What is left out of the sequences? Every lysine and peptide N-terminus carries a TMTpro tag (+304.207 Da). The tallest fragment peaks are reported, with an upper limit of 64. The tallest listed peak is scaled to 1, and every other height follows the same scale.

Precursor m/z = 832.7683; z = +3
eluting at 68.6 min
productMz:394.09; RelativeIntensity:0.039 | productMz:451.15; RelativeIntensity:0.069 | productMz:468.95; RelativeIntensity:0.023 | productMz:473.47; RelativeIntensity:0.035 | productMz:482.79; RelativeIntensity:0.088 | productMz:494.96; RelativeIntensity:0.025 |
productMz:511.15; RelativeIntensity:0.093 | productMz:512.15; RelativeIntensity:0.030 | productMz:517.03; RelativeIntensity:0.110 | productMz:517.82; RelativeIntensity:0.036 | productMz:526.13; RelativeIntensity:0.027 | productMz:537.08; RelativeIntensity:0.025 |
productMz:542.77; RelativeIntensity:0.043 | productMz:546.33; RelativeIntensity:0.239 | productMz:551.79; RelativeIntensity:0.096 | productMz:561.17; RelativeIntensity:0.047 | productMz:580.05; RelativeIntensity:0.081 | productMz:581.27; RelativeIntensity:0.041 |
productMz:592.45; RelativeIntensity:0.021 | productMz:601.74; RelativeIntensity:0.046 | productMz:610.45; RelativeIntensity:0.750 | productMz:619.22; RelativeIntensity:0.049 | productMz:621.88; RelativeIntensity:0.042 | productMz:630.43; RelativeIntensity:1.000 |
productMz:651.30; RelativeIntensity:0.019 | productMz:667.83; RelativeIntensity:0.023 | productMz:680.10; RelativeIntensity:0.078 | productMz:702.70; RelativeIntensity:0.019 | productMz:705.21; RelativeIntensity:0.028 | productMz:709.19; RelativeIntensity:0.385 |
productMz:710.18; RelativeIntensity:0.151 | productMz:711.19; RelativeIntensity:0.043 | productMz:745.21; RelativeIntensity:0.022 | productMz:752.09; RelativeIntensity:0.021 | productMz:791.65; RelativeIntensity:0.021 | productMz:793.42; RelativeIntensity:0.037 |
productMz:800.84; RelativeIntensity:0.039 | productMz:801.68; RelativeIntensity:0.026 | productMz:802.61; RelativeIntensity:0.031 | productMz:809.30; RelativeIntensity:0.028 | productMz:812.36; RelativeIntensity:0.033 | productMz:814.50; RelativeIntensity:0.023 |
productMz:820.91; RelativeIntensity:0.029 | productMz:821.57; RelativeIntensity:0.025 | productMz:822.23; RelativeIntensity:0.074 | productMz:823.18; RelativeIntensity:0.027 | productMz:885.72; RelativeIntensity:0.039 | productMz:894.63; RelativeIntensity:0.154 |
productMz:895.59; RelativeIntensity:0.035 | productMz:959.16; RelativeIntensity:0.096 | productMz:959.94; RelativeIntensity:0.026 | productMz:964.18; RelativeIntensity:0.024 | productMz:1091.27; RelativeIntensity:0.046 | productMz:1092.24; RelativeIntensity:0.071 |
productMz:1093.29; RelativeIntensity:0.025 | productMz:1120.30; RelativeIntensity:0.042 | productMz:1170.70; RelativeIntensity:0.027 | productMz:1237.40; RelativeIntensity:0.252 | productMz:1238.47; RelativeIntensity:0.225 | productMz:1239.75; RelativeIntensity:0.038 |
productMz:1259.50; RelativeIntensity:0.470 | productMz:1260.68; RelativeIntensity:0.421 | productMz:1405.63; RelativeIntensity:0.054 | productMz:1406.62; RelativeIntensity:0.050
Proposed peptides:
* DM(ox)AAPGTSSVPAPTAGNAEK: 90%
PTMs: oxidation on M2; Molecular formula: C93[13C]14H176N24[15N]4O37S; Theoretical neutral mass: 2495.2823 Da; Mass error: +0.3 ppm; Intensity explained: 74%; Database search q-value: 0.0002; From protein: Probable ATP-dependent RNA helicase DDX46 (DDX46, Q7L014); Protein positions: 829-848; Protein's organism: Homo sapiens
Assigned peaks:
m/z 451.15: y(1)
m/z 482.79: b(7)^2
m/z 546.33: y(8)^2
m/z 580.05: y(2)
m/z 610.45: b(10)-H2O^2
m/z 619.22: b(10)^2
m/z 630.43: y(10)^2
m/z 651.30: y(3)
m/z 667.83: b(11)^2
m/z 709.19: b(4)
m/z 710.18: b(4) isotope
m/z 822.23: y(5)
m/z 823.18: y(5) isotope
m/z 894.63: y(16)^2
m/z 959.16: b(18)^2
m/z 1237.40: b(10)
m/z 1238.47: b(10) isotope
m/z 1259.50: y(10)
m/z 1260.68: y(10) isotope
m/z 1405.63: b(12)
m/z 1406.62: b(12) isotope

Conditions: In terms of species, the sample is from Homo sapiens. Recorded for this sample: strain: THP-1; material: cells, anti-FLAG immunoprecipitate; treatment: anti-FLAG pull-down; mixed bait: parental, FLAG-KANSL2, FLAG-KANSL3, FLAG-KAT8. Proteins were subjected to digestion with trypsin. Fragmentation: CID; instrument: Orbitrap Fusion Lumos. Fragment tolerance: 0.5 m/z.